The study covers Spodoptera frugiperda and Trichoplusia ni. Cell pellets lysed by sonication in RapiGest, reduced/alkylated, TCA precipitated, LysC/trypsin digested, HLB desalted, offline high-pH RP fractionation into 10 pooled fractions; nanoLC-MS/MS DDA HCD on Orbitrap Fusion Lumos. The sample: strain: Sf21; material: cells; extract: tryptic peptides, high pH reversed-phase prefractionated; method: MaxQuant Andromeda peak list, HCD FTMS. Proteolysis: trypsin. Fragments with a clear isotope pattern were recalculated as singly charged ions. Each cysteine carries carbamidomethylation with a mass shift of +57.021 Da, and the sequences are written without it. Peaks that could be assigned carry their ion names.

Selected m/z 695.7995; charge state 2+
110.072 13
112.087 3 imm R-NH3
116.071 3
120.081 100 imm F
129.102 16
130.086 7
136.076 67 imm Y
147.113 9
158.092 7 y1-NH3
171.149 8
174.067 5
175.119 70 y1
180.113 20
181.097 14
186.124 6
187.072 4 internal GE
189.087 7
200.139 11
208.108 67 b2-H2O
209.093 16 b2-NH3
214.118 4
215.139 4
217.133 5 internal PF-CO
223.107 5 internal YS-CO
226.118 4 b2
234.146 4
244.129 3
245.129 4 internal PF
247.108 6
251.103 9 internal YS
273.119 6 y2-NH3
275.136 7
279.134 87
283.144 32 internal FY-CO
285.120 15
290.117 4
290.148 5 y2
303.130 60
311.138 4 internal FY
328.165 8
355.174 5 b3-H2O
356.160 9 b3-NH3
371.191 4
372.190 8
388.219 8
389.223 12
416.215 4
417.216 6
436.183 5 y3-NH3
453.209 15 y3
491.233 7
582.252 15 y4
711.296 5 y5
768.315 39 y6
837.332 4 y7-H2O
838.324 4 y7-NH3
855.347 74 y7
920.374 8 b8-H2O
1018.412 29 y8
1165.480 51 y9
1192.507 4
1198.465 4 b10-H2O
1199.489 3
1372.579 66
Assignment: QPFYSGEEYDR
Confidence: 99%
PTMs: none
Molecular formula: C62H83N15O22
Theoretical neutral mass: 1389.5837 Da
Mass error: +0.5 ppm
Share of listed intensity explained: 60%
Bond coverage: 9 of 10
Neutral mass: 1389.584 Da
Order not fixed by the main ion series: Q1-P2